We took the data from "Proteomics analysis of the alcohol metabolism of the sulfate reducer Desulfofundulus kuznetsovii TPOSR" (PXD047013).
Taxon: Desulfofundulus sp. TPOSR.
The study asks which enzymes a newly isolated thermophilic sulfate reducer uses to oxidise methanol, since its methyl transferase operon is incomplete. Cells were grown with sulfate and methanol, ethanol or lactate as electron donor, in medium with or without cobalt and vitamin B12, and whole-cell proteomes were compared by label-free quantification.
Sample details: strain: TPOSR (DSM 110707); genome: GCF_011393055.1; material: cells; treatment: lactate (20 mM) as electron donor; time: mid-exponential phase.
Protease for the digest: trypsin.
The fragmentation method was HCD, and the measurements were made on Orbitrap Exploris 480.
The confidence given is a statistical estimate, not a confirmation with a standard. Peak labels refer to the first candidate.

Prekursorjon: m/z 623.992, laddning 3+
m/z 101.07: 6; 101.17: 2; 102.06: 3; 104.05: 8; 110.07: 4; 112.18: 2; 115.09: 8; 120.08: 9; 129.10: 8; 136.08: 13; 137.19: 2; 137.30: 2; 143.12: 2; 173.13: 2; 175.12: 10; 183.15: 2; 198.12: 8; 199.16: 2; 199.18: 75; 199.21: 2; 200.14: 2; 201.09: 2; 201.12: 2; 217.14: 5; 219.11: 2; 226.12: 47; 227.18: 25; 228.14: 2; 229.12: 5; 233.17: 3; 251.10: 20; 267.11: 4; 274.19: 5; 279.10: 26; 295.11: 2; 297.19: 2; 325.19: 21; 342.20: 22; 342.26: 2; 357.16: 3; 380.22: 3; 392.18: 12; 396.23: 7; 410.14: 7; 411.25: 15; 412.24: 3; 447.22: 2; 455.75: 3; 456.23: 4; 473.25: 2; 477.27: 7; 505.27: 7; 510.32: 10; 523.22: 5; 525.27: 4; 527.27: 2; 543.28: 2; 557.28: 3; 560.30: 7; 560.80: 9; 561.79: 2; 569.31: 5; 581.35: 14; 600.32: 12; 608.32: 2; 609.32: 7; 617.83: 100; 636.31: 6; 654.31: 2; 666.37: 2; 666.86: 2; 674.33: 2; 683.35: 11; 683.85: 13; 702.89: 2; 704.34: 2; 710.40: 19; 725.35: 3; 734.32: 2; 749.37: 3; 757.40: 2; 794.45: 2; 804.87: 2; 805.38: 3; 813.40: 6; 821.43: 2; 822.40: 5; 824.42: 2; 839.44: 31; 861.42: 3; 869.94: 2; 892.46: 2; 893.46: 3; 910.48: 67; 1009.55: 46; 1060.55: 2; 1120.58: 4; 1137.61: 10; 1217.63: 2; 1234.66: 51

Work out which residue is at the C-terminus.
Arginine [R].

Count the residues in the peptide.
It contains 16 residues.

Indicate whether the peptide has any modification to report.
No reportable modification.

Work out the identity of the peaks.
101.07: immonium Q | 102.06: immonium E | 104.05: immonium M | 110.07: immonium H | 136.08: immonium Y | 175.12: y1 | 198.12: PQ-CO internal | 199.18: a2 | 200.14: QV-CO internal | 201.09: AE internal | 201.12: LD-CO internal | 226.12: PQ internal | 227.18: b2 | 228.14: QV internal | 229.12: LD internal | 251.10: DY-CO internal | 267.11: YM-CO internal | 274.19: y2 | 279.10: DY internal | 295.11: YM internal | 325.19: PQV internal | 342.20: b3 | 357.16: MPQ internal | 392.18: LDY internal | 396.23: PQVA internal | 410.14: DYM internal | 411.25: y3 | 455.75: y8++ | 510.32: y4 | 525.27: PQVAE internal | 560.30: y10-H2O++ | 560.80: y10-NH3++ | 569.31: y10++ | 581.35: y5 | 608.32: a5 | 609.32: y11-NH3++ | 617.83: y11++ | 636.31: b5 | 654.31: PQVAEE internal | 683.35: y12++ | 683.85: y12++ isotope | 710.40: y6 | 813.40: y14-H2O++ | 821.43: y7-H2O | 822.40: y14++ | 839.44: y7 | 861.42: b7 | 869.94: y15-H2O++ | 892.46: y8-H2O | 910.48: y8 | 1009.55: y9 | 1120.58: y10-NH3 | 1137.61: y10 | 1217.63: y11-NH3 | 1234.66: y11

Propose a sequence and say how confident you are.
LLDYMPQVAEEAVHVR - confident, 99%

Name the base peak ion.
The peak at m/z 617.83 is the ion y11++, which here means the last 11 residues (PQVAEEAVHVR), charge 2+.